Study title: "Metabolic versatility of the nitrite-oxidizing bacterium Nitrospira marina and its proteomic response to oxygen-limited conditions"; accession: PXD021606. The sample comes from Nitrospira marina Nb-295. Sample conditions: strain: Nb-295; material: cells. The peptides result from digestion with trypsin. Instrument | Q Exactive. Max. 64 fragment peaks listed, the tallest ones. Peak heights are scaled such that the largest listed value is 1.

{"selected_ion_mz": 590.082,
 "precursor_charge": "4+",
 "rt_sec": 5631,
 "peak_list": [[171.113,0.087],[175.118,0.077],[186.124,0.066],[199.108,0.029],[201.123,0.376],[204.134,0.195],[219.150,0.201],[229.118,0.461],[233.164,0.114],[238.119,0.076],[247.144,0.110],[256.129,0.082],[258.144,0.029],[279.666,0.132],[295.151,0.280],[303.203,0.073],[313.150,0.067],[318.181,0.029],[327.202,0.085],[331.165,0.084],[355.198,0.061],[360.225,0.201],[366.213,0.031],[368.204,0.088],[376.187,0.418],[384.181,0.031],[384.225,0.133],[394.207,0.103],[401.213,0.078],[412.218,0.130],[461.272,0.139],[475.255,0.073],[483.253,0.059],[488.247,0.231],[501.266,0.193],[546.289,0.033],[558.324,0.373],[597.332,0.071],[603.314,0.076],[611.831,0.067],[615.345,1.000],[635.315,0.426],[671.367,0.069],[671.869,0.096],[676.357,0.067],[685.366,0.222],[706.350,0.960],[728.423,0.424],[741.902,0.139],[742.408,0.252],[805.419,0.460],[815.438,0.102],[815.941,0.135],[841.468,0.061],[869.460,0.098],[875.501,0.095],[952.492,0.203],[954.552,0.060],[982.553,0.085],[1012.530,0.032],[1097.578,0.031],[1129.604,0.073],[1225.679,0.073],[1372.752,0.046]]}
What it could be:
1) SGIKDPNRPIGSFLFLGPTGVGK | 99%
Chemical formula: C108H173N29O30
Share of listed intensity explained: 42%
Backbone bonds with an ion: 12 of 22
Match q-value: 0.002
Fragment annotation:
y2-H2O 186.124
y2 204.134
int. GPT-H2O 238.119
int. GPT 256.129
b3 258.144
y6++ 279.666
y3 303.203
int. GPTG 313.150
int. FLG 318.181
int. PIGS 355.198
y4 360.225
int. PNR 368.204
int. PTGVG 412.218
y5 461.272
b5 501.266
y6 558.324
y7-H2O 597.332
b12-NH3++ 603.314
b12++ 611.831
y7 615.345
b13-H2O++ 676.357
b13++ 685.366
y8 728.423
b14++ 741.902
b15++ 815.438
b15++ 13C 815.941
y9 875.501
b22-NH3++ 1097.578